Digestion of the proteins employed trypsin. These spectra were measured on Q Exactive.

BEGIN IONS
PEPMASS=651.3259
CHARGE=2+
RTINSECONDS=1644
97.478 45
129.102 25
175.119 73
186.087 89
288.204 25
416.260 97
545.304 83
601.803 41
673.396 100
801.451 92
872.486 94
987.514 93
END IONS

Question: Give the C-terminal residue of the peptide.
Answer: It is arginine (R).

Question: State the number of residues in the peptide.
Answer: It contains 12 residues.

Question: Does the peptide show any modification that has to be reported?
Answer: No, nothing to report.

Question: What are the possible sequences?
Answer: GGAEDAQKEQIR
Reliability: confident

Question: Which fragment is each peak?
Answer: 175.119 is y1, 186.087 is b3, 288.204 is y2, 416.260 is y3, 545.304 is y4, 673.396 is y5, 801.451 is y6, 872.486 is y7, 987.514 is y8

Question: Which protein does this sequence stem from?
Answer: FACT complex subunit SPT16 (SPT16, P32558), residues 486 to 497.